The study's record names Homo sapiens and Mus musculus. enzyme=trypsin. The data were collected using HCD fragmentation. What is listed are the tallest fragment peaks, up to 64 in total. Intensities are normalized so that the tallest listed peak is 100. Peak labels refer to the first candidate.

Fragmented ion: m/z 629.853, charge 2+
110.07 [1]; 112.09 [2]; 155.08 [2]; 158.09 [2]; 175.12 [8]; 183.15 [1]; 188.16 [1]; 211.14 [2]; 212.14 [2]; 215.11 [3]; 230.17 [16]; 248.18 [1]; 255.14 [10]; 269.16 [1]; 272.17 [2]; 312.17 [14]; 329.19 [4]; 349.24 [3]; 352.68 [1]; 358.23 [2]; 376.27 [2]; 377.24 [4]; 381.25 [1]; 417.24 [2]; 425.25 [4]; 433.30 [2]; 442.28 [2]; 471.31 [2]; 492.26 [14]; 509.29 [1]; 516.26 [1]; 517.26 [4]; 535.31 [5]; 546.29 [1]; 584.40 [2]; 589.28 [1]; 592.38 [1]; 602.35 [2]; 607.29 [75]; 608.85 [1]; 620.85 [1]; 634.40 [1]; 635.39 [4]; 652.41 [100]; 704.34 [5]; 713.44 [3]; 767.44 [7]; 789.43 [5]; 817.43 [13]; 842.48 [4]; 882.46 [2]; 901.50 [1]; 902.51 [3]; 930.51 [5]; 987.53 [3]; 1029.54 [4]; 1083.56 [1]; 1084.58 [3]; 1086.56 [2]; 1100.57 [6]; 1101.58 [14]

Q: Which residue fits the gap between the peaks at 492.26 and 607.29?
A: The difference is 115.03, which corresponds to aspartate (D), residue mass 115.03.

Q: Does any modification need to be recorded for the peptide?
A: Yes (a TMT 6/10/11-plex tag on the N-terminus).

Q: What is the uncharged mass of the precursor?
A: Subtract 1.00728 from the m/z and multiply the result by 2: 1257.691 Da.

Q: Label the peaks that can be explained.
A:
imm(R-NH3): 112.09
int GP: 155.08
y1-NH3: 158.09
y1: 175.12
int PL-CO: 183.15
int PL: 211.14
tag ion: 230.17
y2-NH3: 255.14
y2: 272.17
y3-NH3: 312.17
y3: 329.19
a1: 349.24
b1: 377.24
int PLLG: 381.25
y4-NH3: 425.25
y4: 442.28
b2: 492.26
b3-H2O: 589.28
b3: 607.29
y6-NH3: 635.39
y6: 652.41
b4: 704.34
y7: 767.44
a5: 789.43
b5: 817.43
y8: 882.46
a6: 902.51
b6: 930.51
b7: 987.53
b8: 1084.58

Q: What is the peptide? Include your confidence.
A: [+229.1629]-FDDPLLGPR
Est. probability: 0.99

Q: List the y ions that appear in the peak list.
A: y1, y2, y3, y4, y6, y7 and y8.

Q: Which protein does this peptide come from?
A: Leucine--tRNA ligase, cytoplasmic (LARS1, Q9P2J5, Homo sapiens), residues 1118 to 1126; it is shared, with other genes numbering 1.

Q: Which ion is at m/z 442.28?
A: At m/z 442.28 the ion is y4, which denotes the last 4 residues (LGPR), charge 1+.

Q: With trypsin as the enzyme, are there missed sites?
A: There are none.